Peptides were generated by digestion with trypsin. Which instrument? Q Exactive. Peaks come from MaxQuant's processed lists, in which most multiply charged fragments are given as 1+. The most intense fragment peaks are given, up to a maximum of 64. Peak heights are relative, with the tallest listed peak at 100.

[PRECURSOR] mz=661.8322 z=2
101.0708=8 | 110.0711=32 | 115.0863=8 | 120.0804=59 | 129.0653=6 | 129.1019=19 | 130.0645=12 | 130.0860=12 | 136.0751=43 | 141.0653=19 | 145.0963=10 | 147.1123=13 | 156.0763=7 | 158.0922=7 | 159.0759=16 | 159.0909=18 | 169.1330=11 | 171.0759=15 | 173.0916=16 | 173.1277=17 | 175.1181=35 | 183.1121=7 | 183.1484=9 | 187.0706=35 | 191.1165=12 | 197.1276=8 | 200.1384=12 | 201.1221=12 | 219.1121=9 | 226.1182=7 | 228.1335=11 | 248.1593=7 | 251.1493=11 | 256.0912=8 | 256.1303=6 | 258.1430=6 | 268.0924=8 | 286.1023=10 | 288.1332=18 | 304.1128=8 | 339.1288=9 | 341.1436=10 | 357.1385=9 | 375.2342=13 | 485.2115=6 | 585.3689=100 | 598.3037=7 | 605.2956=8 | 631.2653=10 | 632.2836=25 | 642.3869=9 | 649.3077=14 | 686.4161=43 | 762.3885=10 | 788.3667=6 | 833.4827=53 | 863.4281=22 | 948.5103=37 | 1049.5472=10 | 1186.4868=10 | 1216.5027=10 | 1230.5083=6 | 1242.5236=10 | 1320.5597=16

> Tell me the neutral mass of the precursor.
1321.650 Da, obtained as 2 × (m/z − 1.00728).

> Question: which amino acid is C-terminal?
Arginine, written R.

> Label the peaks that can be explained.
ion	m/z
y1	175.1181
y3	375.2342
y5	585.3689
y6	686.4161
y7	833.4827
y8	948.5103
b2	187.0706
y1-NH3	158.0922
b3-H2O	256.0912
b4-H2O	357.1385
a2	159.0759
internal-IS-CO	173.1277
internal-IS-H2O	183.1121
internal-IS	201.1221
internal-DST-H2O	286.1023
internal-DST	304.1128
Imm-F	120.0804

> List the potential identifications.
ADSTDFTPISLR
P(correct): 0.99
Runners-up: none found

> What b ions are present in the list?
b2.

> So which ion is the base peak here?
The ion observed at m/z 585.3689 is y5. It represents the last 5 residues (PISLR), charge 1+.

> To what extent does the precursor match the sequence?
Calculation gives m/z 661.8330, hence an error of -1.2 ppm.